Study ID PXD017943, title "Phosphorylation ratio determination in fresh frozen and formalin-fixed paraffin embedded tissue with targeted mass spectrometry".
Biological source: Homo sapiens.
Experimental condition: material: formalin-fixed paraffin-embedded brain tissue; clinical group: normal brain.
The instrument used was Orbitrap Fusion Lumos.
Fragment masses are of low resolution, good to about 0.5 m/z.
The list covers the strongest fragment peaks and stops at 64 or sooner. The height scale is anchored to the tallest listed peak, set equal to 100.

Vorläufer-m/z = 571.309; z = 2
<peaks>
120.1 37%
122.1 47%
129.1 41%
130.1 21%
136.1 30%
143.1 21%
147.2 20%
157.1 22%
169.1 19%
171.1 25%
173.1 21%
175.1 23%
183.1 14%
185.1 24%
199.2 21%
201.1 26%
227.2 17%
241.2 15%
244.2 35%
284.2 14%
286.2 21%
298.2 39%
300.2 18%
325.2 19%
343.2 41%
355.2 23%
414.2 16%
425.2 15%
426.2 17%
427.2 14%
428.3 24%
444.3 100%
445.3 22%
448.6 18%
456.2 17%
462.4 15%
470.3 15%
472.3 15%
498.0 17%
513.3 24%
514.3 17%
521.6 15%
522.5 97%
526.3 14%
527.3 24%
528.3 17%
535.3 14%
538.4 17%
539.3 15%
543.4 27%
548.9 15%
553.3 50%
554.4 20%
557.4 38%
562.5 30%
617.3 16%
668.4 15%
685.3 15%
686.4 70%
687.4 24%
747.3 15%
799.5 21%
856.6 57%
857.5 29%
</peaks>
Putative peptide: MLLPVFT(ph)LK (confidence 0.95)
Elemental formula: C52H89N10O14PS | Theoretical neutral mass: 1140.6018 Da | Organism: Homo sapiens | Observed mass: 1140.603 Da | Order not shown by the fragments: M1-L8
Peak annotations: y1+ at 147.2; y1-H2O+ at 129.1; y3-H3PO4+ at 343.2; y6-H3PO4+ at 686.4; y7-H3PO4+ at 799.5; b2-H2O+ at 227.2; precursor-H3PO4++ at 522.5; precursor-H2O++ at 562.5; F immonium at 120.1